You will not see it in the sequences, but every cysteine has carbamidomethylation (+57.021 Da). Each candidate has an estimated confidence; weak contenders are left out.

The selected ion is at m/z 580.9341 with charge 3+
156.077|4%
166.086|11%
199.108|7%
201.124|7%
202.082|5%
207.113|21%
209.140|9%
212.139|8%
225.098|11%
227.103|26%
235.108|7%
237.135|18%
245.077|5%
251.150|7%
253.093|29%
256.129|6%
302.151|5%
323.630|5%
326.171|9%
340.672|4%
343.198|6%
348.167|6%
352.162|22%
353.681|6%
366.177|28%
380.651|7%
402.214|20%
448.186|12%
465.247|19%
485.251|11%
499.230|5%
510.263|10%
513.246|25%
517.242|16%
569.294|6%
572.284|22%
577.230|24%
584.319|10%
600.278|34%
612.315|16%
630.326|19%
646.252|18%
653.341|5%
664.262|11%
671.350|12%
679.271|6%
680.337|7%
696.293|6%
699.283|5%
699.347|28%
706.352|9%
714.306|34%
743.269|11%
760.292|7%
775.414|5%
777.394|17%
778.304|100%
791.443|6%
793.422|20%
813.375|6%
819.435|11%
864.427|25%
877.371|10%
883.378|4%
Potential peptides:
1. KM[+15.9949]GDESNVSFIDHVF - 99%
Elemental formula: C76H113N19O26S | Share of listed intensity explained: 52% | Cleavages seen: 10 of 14 | Protein: Small ribosomal subunit protein mS31 (mrps-31, Q09261) | Organism: Caenorhabditis elegans | Measured neutral mass: 1739.780 Da | Residues the ladder does not order: K1-D4, H13-V14
Matched peaks:
156.077|4% "?"
166.086|11% "y1"
199.108|7% "?"
201.124|7% "?"
202.082|5% "?"
207.113|21% "?"
209.140|9% "?"
212.139|8% "b2-CH4SO"
225.098|11% "?"
227.103|26% "?"
235.108|7% "?"
237.135|18% "?"
245.077|5% "?"
251.150|7% "?"
253.093|29% "?"
256.129|6% "?"
302.151|5% "?"
323.630|5% "b6-H2O²⁺"
326.171|9% "?"
340.672|4% "?"
343.198|6% "?"
348.167|6% "?"
352.162|22% "int DHV"
353.681|6% "?"
366.177|28% "int IDH"
380.651|7% "b7-H2O²⁺"
402.214|20% "y3"
448.186|12% "b4"
465.247|19% "int IDHV"
485.251|11% "?"
499.230|5% "y4-H2O"
510.263|10% "?"
513.246|25% "int FIDH"
517.242|16% "y4"
569.294|6% "?"
572.284|22% "?"
577.230|24% "b5"
584.319|10% "?"
600.278|34% "?"
612.315|16% "y5-H2O"
630.326|19% "y5"
646.252|18% "b6-H2O"
653.341|5% "?"
664.262|11% "b6"
671.350|12% "?"
679.271|6% "?"
680.337|7% "?"
696.293|6% "?"
699.283|5% "?"
699.347|28% "?"
706.352|9% "?"
714.306|34% "b7-CH4SO"
743.269|11% "?"
760.292|7% "b7-H2O"
775.414|5% "?"
777.394|17% "y6"
778.304|100% "b7"
791.443|6% "?"
793.422|20% "?"
813.375|6% "b8-CH4SO"
819.435|11% "?"
864.427|25% "y7"
877.371|10% "b8"
883.378|4% "?"

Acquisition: The sample was obtained from Caenorhabditis elegans. Sample conditions: strain: syp-4::ha(ie29); gfp::cosa-1(meIs8); genotype: HA-tagged SYP-4, GFP-tagged COSA-1; material: meiotic nuclei from germline; time: young adult (48 hours after L1); medium: peptone-enriched nematode growth medium with E. coli OP50; treatment: bait: anti-HA antibody (SYP-4::HA); extract: anti-HA immunoprecipitation, in-gel digestion. Digestion was done with chymotrypsin.